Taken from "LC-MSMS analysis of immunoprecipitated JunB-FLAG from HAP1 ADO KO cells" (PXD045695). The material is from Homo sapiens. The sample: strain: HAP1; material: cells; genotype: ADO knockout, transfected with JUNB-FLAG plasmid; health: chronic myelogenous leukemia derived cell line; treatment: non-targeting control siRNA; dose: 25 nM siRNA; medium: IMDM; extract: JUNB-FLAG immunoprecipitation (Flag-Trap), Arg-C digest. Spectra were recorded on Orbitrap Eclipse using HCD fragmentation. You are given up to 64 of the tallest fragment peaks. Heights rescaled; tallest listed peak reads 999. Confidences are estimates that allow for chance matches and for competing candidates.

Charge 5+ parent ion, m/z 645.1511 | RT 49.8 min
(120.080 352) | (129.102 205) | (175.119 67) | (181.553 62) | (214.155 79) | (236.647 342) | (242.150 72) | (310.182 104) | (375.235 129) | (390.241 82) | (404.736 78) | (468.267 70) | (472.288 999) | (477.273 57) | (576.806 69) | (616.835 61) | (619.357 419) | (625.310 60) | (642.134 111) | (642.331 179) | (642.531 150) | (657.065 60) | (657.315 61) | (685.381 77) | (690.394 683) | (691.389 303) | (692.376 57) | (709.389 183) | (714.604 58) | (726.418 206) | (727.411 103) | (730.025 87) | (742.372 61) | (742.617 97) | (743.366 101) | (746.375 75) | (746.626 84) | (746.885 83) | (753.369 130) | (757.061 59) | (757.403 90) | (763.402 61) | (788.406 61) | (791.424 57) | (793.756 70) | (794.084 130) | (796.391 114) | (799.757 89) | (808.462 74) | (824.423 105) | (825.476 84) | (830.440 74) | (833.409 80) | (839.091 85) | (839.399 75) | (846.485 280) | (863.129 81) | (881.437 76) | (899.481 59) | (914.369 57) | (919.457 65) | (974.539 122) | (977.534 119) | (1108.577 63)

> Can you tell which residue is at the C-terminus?
That is arginine (R).

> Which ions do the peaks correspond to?
y1 at 175.12 | y3 at 375.24 | y4 at 472.29 | y4++ at 236.65 | y5 at 619.36 | y5++ at 310.18 | y6 at 690.39 | y8 at 846.49 | y9 at 974.54 | y16++ at 899.48 | y18++ at 977.53 | y22+++ at 799.76 | b2 at 242.15 | b6 at 726.42 | b7 at 825.48 | b8++ at 477.27 | b6-NH3 at 709.39 | b7-NH3 at 808.46 | b7-NH3++ at 404.74 | b8-H2O++ at 468.27 | a2 at 214.16 | immonium F at 120.08

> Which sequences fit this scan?
- QIKINEVQTDVGVDTKHQTLQGVAFPISR 0.99